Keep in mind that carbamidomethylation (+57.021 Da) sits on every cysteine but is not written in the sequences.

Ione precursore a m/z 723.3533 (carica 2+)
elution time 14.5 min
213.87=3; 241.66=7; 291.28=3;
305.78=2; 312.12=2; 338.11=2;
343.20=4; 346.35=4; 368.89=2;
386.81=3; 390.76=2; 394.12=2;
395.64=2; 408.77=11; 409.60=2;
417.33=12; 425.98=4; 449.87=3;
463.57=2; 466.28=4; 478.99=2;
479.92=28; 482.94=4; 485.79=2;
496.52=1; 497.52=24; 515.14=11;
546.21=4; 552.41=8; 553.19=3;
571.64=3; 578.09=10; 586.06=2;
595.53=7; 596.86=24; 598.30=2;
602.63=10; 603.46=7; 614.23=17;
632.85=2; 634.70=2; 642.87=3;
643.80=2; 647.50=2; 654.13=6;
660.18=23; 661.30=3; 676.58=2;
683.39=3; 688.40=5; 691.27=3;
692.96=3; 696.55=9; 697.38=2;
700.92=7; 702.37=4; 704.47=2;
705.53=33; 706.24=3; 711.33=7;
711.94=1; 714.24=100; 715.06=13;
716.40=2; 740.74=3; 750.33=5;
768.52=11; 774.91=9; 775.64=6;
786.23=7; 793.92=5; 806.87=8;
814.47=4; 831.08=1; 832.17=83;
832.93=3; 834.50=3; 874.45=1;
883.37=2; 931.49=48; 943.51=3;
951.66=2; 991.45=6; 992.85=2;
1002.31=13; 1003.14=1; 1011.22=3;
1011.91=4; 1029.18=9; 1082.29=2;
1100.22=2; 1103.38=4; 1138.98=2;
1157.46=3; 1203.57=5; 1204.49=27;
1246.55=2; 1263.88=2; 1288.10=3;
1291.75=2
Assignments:
y4 417.33
y5 546.21
y7 660.18
y8 774.91
y9 832.17
y10 931.49
y10²⁺ 466.28
y11 1002.31
y12 1103.38
y12²⁺ 552.41
y13 1204.49
y13²⁺ 602.63
b3 343.20
b5 515.14
b6 614.23
b8 786.23
b11 1029.18
b13 1157.46
b4-H2O 425.98
b7-NH3 654.13
b10-NH3 883.37
b11-H2O 1011.22
parent-H2O²⁺ 714.24
y7 13C 661.30
y11 13C 1003.14
Likeliest peptide: QITTAVGDGGEAGNR - 99%
Modified residues: none; Formula: C57H96N20O24; Mass error: +1.0 ppm; Matched intensity: 53%; Backbone bonds with an ion: 10 of 14; Protein's organism: Trichococcus patagoniensis; Measured neutral mass: 1444.692 Da

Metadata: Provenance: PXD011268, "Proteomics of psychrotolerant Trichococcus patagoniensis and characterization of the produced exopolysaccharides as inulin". The sample originates from Trichococcus patagoniensis. Conditions of this sample: strain: DSM 18806T; material: cells; treatment: growth at 30 °C; extract: French press lysate, in-gel tryptic digest; fraction: gel slice c. Digest: trypsin. Instrument: LTQ Orbitrap (fragmentation by CID). Fragment masses are of low resolution, good to about 0.5 m/z.